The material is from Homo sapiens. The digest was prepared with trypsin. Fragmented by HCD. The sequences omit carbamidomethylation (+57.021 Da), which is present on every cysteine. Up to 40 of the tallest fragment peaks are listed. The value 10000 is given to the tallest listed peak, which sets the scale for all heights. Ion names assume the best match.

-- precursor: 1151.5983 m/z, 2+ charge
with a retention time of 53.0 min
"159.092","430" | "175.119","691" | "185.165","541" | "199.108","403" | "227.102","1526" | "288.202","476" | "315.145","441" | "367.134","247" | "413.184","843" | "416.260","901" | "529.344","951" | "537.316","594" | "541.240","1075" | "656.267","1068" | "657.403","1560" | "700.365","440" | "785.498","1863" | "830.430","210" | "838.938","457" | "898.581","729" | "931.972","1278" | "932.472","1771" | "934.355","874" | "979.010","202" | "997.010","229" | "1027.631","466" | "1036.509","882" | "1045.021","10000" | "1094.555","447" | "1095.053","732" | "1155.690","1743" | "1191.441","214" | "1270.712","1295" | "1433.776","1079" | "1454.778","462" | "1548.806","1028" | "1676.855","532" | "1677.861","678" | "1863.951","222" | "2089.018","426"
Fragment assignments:
159.09 W immonium
175.12 y1
185.17 a2
199.11 int. PE-CO
227.10 int. PE
288.20 y2
315.15 int. WQ
413.18 int. PEW
416.26 y3
529.34 y4
541.24 int. PEWQ
656.27 int. PEWQD
657.40 y5
785.50 y6
830.43 y13-NH3^2
838.94 y13^2
898.58 y7
931.97 y14^2
932.47 y14^2 isotope
1027.63 y8
1036.51 y16-NH3^2
1045.02 y16^2
1094.56 y17^2
1095.05 y17^2 isotope
1155.69 y9
1270.71 y10
1433.78 y11
1548.81 y12
1676.86 y13
1677.86 y13 isotope
2089.02 y16
Suggested sequence: IVPEWQDYDQEIKQLQIR selected as M+1 (confidence 0.90)
Matched intensity: 91%; Backbone bonds with an ion: 16 of 17; Source protein: UDP-glucose:glycoprotein glucosyltransferase 1 (UGGT1, Q9NYU2); Residues: 1509-1526; Organism: Homo sapiens; Observed mass: 2301.182 Da (M+1 peak)